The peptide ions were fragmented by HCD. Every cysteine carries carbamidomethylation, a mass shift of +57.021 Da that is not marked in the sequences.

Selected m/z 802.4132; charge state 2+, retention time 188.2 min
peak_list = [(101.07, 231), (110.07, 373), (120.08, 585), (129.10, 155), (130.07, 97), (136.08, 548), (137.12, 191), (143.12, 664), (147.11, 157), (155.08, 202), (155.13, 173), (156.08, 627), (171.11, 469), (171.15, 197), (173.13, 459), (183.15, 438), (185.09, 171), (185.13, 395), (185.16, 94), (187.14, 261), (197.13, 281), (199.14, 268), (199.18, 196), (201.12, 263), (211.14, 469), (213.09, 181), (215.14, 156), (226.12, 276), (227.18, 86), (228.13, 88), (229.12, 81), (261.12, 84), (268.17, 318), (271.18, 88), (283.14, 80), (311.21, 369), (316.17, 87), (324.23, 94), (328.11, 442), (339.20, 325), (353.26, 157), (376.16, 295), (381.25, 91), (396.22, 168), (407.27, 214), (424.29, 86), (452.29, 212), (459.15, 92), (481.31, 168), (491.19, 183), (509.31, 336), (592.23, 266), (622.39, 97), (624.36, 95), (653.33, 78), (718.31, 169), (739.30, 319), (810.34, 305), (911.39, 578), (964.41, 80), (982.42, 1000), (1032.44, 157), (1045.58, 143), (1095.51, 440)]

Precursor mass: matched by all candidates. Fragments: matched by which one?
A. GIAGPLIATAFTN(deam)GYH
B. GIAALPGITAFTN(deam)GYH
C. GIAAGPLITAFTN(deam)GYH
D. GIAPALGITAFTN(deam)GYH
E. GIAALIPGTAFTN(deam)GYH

A (GIAGPLIATAFTN(deam)GYH).

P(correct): 99%
Annotation: 156.08 [y1], 376.16 [y3], 491.19 [y4], 592.23 [y5], 739.30 [y6], 810.34 [y7], 911.39 [y8], 982.42 [y9], 1095.51 [y10], 653.33 [y12 2+], 171.11 [b2], 396.22 [b5], 509.31 [b6], 622.39 [b7], 964.41 [y9-H2O], 143.12 [a2], 481.31 [a6], 155.08 [internal GP], 183.15 [internal PL-CO], 185.13 [internal IA], 199.18 [internal LI-CO], 211.14 [internal PL], 226.12 [internal AGP], 227.18 [internal LI], 268.17 [internal GPL], 324.23 [internal PLI], 339.20 [internal IAGP], 381.25 [internal GPLI], 110.07 [immonium H], 120.08 [immonium F], 136.08 [immonium Y]